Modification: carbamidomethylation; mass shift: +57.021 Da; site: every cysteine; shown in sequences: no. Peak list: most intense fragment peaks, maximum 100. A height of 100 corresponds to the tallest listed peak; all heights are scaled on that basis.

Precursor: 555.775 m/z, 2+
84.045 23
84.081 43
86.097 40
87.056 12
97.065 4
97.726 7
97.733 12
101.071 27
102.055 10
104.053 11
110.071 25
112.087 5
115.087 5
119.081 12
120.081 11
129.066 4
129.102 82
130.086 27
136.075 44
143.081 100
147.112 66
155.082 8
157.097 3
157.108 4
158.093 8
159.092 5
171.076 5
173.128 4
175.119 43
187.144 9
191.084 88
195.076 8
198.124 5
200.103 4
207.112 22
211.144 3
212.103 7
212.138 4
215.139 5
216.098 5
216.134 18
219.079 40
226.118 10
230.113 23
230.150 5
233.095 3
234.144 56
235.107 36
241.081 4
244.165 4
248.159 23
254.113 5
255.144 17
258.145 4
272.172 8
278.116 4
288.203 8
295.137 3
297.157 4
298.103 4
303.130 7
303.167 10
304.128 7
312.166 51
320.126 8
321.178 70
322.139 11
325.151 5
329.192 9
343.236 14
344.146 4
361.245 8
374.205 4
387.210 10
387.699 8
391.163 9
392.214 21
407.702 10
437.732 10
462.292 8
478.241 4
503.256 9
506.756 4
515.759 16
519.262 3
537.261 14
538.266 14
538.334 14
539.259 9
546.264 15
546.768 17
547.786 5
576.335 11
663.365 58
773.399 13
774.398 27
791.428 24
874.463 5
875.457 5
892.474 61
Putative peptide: SMTQSNTLTK (0.99)
Modified residues: none
Monoisotopic mass: 1109.5387 Da
Backbone bonds with an ion: 8 of 9
From protein: Serine/threonine-protein kinase MRCK beta (Cdc42bpb, Q7TT50)
Location: 417-426
Residues the ladder does not order: S1-M2
Matched peaks: 147.112 is y1 | 248.159 is y2 | 361.245 is y3 | 462.292 is y4 | 576.335 is y5 | 663.365 is y6 | 791.428 is y7 | 892.474 is y8 | 219.079 is b2 | 320.126 is b3 | 129.102 is y1-H2O | 130.086 is y1-NH3 | 230.150 is y2-H2O | 343.236 is y3-H2O | 774.398 is y7-NH3 | 387.210 is y7-H2O^2 | 387.699 is y7-NH3^2 | 874.463 is y8-H2O | 875.457 is y8-NH3 | 437.732 is y8-H2O^2 | 503.256 is y9-H2O^2 | 191.084 is a2 | 546.768 is precursor-H2O^2 | 303.130 is internal SNT | 84.045 is immonium Q-NH3 | 84.081 is immonium K-NH3 | 86.097 is immonium L/I | 87.056 is immonium N | 101.071 is immonium Q | 104.053 is immonium M

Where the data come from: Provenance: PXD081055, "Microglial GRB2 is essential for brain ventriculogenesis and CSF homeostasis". Sample from Mus musculus. Sample conditions: material: whole brain; genotype: wild type (Grb2 fl/fl control). Cleavage enzyme: trypsin. Fragment spectra were generated by HCD and measured on Q Exactive Plus.